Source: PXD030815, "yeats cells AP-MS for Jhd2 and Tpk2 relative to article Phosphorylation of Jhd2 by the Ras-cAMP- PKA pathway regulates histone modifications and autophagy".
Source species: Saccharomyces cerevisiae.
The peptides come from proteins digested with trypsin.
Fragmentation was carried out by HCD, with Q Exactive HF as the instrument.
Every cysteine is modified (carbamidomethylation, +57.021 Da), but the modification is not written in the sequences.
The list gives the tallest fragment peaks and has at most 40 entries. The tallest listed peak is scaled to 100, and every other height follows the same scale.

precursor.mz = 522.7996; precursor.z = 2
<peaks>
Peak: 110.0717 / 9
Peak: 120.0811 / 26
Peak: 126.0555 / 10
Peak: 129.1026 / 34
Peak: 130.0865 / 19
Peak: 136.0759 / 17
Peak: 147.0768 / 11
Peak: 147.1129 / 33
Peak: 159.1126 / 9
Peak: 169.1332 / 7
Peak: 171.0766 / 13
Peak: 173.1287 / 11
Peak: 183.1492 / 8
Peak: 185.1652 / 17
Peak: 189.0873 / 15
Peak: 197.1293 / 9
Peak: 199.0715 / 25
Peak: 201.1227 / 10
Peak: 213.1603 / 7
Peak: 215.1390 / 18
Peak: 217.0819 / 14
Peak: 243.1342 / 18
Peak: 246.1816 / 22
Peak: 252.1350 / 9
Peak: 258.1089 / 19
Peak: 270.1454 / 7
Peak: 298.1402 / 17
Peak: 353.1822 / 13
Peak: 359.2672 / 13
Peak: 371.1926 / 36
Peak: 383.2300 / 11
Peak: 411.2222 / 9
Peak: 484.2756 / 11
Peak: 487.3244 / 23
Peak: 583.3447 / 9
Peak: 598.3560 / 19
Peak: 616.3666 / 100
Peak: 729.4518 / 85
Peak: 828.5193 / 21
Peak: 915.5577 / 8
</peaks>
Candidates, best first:
#1 ESVIEQIVK, probability 0.99
Modified residues: none; Calculated monoisotopic mass: 1043.5863 Da; Mass error: -1.6 ppm; Share of listed intensity explained: 77%; Species: Saccharomyces cerevisiae; Observed mass: 1043.585 Da; Specificity: one end was not made by the enzyme; Stretches of unproven order: none
Peak labels:
y5: 616.3666
y6: 729.4518
IEQ internal: 371.1926
y1-H2O: 129.1026
y1: 147.1129
b2-H2O: 199.0715
y4: 487.3244
y2: 246.1816
y7: 828.5193
y1-NH3: 130.0865
EQ internal: 258.1089
y5-H2O: 598.3560
IE-CO internal: 215.1390
IE internal: 243.1342
VI-CO internal: 185.1652
b3-H2O: 298.1402
a2: 189.0873
b2: 217.0819
y3: 359.2672
IEQ-H2O internal: 353.1822
IEQI internal: 484.2756
b4-H2O: 411.2222
y8: 915.5577
VI internal: 213.1603